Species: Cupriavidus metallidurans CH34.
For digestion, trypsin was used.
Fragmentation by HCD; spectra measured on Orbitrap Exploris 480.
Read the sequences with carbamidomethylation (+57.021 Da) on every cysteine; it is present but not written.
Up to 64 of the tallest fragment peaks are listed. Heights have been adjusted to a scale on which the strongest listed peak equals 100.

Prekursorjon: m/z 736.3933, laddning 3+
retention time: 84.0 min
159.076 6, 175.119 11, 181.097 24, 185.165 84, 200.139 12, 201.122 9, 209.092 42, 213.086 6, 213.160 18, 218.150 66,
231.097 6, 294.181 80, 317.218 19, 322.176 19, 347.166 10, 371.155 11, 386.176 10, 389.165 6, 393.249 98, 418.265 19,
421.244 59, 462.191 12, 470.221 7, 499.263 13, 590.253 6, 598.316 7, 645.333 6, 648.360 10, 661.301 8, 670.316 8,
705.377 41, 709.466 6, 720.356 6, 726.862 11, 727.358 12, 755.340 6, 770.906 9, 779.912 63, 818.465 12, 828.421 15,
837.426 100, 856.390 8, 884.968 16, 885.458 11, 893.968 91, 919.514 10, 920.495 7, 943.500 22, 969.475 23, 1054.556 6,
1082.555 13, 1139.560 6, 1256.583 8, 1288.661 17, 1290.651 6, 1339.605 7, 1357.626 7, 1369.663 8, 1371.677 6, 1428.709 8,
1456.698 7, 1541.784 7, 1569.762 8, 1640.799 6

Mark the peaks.
218.150: y2 +AK | 317.218: y3 +V | 418.265: y4 +T | 648.360: y6 +TE | 705.377: y7 +G | 818.465: y8 +I | 779.912: y16²⁺ | 837.426: y17²⁺ +D | 893.968: y18²⁺ +I | 943.500: y19²⁺ +V | 209.092: b2 +[-17.0265]-QP | 322.176: b3 +I | 421.244: b4 +V | 1288.661: b13 | 200.139: y2-H2O | 201.122: y2-NH3 | 770.906: y16-H2O²⁺ | 828.421: y17-H2O²⁺ | 884.968: y18-H2O²⁺ | 885.458: y18-NH3²⁺ | 181.097: a2 | 294.181: a3 | 393.249: a4 | 159.076: internal-AS | 185.165: internal-IV-CO | 213.086: internal-TE-H2O | 213.160: internal-IV | 231.097: internal-TE | 386.176: internal-DNR | 389.165: internal-GTET | 499.263: internal-IDNR

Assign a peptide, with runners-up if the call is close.
[-17.0265]-QPIVIDNRPGASGTIGTETVAK, probability 0.99

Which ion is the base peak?
That's y17²⁺ at m/z 837.426, in other words the last 17 residues (DNRPGASGTIGTETVAK), charge 2+.

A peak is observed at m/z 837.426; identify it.
The ion observed at m/z 837.426 is y17²⁺. It represents the last 17 residues (DNRPGASGTIGTETVAK), charge 2+.

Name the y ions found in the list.
y2, y3, y4, y6, y7, y8, y16, y17, y18 and y19.